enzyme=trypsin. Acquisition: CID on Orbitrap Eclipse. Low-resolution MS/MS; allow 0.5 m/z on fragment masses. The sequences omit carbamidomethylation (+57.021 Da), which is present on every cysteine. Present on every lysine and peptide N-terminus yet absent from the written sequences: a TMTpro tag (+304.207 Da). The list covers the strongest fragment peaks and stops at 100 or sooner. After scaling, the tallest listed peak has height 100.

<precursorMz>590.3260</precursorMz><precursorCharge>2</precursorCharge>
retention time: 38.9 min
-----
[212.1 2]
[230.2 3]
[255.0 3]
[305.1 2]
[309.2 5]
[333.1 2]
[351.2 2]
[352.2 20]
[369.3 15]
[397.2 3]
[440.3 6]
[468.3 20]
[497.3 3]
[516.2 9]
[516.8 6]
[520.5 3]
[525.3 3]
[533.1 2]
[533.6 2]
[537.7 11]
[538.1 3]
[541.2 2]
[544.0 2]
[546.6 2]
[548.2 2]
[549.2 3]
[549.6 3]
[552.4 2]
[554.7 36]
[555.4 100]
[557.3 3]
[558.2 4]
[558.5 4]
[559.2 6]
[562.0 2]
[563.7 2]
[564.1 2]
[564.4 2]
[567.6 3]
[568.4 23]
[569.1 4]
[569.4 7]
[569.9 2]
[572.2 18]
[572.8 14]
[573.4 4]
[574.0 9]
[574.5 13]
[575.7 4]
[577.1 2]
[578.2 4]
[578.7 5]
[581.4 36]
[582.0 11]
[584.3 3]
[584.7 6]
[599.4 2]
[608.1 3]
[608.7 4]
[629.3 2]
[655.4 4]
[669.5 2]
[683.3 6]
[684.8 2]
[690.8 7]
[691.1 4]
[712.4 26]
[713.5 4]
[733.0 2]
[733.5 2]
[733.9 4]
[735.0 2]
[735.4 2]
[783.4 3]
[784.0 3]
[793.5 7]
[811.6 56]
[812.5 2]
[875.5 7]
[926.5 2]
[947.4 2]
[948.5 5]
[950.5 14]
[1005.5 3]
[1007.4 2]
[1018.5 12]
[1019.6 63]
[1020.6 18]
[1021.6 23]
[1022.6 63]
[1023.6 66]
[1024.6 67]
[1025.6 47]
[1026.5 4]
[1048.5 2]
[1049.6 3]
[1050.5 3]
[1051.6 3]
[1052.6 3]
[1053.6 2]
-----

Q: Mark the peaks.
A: y3+ +PPR 369.3 | y7+ 712.4 | b1+ +Y 468.3 | b2+ +G 525.3 | b4+ +GT 683.3 | b5+ +Q 811.6 | y3-H2O+ 351.2 | y3-NH3+ 352.2 | b3-H2O+ 564.4 | b5-H2O+ 793.5 | a1+ 440.3 | precursor-H2O++ 581.4 | y7+ M+1 713.5 | b5+ M+1 812.5

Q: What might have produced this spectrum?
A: YGGTQPPR [98%]

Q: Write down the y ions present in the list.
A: y3 and y7.

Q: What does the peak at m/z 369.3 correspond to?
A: Ion: y3+. m/z: 369.3. Corresponds to the last 3 residues (PPR), charge 1+.

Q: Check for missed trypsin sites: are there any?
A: No missed cleavages.

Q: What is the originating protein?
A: L-carnitine dehydratase/bile acid-inducible protein F (KY5_1012, A0A291Q2P2), residues 216 to 223.